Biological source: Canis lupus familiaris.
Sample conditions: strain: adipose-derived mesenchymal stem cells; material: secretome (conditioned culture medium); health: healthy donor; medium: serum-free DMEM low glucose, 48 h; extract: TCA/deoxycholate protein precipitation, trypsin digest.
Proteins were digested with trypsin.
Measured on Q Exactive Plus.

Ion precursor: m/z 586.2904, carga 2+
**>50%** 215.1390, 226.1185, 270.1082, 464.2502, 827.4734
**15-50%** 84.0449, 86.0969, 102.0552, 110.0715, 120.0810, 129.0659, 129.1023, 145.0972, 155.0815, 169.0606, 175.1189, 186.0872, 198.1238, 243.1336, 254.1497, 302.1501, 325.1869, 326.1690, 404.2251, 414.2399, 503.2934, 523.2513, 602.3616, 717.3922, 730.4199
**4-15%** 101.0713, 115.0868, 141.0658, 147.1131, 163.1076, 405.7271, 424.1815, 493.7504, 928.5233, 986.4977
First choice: GQPGDPGVP[Oxidation]GFK [0.40]
Observed mass: 1170.566 Da
Assigned peaks:
m/z 84.04: imm Q-NH3
m/z 101.07: imm Q
m/z 120.08: imm F
m/z 129.10: y1-H2O
m/z 147.11: y1
m/z 169.06: b2-NH3
m/z 186.09: b2
m/z 254.15: PGV internal
m/z 270.11: PGD internal
m/z 424.18: PGDPG internal
m/z 464.25: y4
m/z 493.75: y10²⁺
m/z 523.25: PGDPGV internal
m/z 717.39: y7
m/z 986.50: y10